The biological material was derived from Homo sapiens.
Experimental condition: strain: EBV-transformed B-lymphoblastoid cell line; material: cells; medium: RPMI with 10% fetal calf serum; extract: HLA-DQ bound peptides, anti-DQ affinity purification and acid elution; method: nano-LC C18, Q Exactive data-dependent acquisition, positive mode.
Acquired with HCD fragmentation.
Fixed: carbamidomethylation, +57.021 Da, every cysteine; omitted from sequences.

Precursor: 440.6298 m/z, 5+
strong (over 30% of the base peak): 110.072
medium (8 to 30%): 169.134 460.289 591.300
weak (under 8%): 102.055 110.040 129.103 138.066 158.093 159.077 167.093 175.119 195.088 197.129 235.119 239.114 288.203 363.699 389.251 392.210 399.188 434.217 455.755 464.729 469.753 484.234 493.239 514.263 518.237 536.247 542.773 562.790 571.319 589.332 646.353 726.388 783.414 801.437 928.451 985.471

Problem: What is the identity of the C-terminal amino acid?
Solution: R, that is, arginine.

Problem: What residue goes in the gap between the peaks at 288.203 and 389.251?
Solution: Spacing 101.048 -> threonine (T), residue mass 101.048.

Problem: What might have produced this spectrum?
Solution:
  HPKTHVTHHPVSDHEATLR (99%)

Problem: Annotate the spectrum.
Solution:
- Imm-H, 110.072
- y4, 460.289
- int. PV-28, 169.134
- y1, 175.119
- y5, 589.332
- b2, 235.119
- y3, 389.251
- int. PV, 197.129
- y8(2+), 464.729
- y8, 928.451
- int. PVSD, 399.188
- int. PVSDH, 536.247
- y6(2+), 363.699
- int. TH, 239.114
- Imm-E, 102.055
- y10(2+), 562.790
- y9(2+), 514.263
- y6, 726.388
- y5-18, 571.319
- y2, 288.203
- b7, 801.437
- b8(2+), 469.753
- y1-17, 158.093

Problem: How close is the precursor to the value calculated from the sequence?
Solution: The expected m/z is 440.6291, making the error +1.5 ppm.

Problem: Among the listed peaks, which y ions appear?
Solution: y1, y2, y3, y4, y5, y6, y8, y9 and y10.